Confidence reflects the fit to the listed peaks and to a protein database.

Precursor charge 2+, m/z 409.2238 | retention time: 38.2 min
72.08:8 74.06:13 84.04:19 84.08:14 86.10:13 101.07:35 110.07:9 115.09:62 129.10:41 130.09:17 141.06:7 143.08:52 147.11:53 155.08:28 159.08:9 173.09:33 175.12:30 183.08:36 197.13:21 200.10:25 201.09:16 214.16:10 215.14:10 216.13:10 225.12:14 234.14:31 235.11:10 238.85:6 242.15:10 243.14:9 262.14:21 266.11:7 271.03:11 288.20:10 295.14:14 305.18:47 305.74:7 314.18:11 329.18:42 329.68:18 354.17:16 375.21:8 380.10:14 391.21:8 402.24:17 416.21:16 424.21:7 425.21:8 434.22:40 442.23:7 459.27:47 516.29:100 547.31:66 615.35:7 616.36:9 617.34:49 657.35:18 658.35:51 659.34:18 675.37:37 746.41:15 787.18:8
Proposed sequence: AAQLEASK (confidence 0.99)
PTMs: none
Error: -1.3 ppm
Observed mass: 816.433 Da
Explained peaks:
72.08 8 ?
74.06 13 ?
84.04 19 immonium E-H2O
84.08 14 immonium K-NH3
86.10 13 immonium L/I
101.07 35 immonium Q
110.07 9 ?
115.09 62 a2+
129.10 41 y1-H2O+
130.09 17 y1-NH3+
141.06 7 internal-AS-H2O
143.08 52 b2+
147.11 53 y1+
155.08 28 ?
159.08 9 internal-AS
173.09 33 internal-EA-CO
175.12 30 ?
183.08 36 internal-EA-H2O
197.13 21 ?
200.10 25 internal-AQ
201.09 16 internal-EA
214.16 10 ?
215.14 10 ?
216.13 10 y2-H2O+
225.12 14 ?
234.14 31 y2+
235.11 10 ?
238.85 6 ?
242.15 10 ?
243.14 9 ?
262.14 21 ?
266.11 7 ?
271.03 11 ?
288.20 10 ?
295.14 14 ?
305.18 47 y3+
305.74 7 ?
314.18 11 ?
329.18 42 y6-H2O++
329.68 18 y6-NH3++
354.17 16 ?
375.21 8 ?
380.10 14 ?
391.21 8 ?
402.24 17 ?
416.21 16 y4-H2O+
424.21 7 ?
425.21 8 ?
434.22 40 y4+
442.23 7 internal-AQLE
459.27 47 ?
516.29 100 ?
547.31 66 y5+
615.35 7 ?
616.36 9 ?
617.34 49 ?
657.35 18 y6-H2O+
658.35 51 y6-NH3+
659.34 18 ?
675.37 37 y6+
746.41 15 y7+
787.18 8 ?

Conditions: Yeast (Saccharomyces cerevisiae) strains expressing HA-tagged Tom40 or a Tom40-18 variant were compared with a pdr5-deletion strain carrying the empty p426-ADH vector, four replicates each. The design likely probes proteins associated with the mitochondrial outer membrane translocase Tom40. The sample: organism: Saccharomyces cerevisiae. The protein sample was treated with trypsin for digestion. The method of fragmentation was HCD.